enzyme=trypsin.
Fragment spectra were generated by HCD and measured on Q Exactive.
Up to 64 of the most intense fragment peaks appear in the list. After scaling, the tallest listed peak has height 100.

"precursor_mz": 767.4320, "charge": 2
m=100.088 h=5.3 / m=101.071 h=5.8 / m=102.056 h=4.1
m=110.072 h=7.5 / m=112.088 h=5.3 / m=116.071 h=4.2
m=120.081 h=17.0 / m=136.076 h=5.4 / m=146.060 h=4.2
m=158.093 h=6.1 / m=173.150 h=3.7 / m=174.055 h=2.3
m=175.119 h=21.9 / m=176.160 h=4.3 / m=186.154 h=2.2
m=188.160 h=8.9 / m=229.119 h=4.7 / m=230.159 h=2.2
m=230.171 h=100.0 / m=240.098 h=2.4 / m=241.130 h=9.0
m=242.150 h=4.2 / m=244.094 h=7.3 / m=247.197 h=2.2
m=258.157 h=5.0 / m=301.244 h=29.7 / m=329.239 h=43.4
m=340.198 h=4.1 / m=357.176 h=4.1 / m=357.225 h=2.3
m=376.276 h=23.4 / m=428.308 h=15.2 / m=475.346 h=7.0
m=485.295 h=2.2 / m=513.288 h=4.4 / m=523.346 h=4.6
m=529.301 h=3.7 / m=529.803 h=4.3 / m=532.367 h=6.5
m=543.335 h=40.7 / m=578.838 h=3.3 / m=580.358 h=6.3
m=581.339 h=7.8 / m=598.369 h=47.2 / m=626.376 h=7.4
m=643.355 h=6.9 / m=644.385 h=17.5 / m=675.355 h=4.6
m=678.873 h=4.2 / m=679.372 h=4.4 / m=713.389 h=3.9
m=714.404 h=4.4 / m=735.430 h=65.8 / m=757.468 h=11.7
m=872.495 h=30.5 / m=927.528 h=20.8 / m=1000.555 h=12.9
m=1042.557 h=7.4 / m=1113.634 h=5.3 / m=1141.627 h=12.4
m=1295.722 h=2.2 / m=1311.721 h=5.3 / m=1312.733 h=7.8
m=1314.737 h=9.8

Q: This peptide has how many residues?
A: Number of residues: 11.

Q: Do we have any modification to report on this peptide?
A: Yes. Present: a TMT 6/10/11-plex tag on the N-terminus and oxidation on M10.

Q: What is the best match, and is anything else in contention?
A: (+229.16)-VVDTIDQLVM(+15.99)R 99%

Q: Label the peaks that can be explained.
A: 175.119 = y1, 329.239 = b1, 428.308 = b2, 543.335 = b3, 644.385 = b4, 757.468 = b5, 872.495 = b6, 1000.555 = b7, 1113.634 = b8, 158.093 = y1-NH3, 258.157 = y2-CH4SO, 357.225 = y3-CH4SO, 598.369 = y5-CH4SO, 927.528 = y8-CH4SO, 1042.557 = y9-CH4SO, 1141.627 = y10-CH4SO, 626.376 = b4-H2O, 301.244 = a1, 735.430 = parent-CH4SO++, 357.176 = IDQ internal, 101.071 = imm Q, 112.088 = imm R-NH3, 230.171 = cleaved tag

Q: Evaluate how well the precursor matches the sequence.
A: Theory gives m/z 767.4290; the error is then +3.9 ppm.

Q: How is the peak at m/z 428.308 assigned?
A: At m/z 428.308 the ion is b2, which denotes the first 2 residues (VV), charge 1+.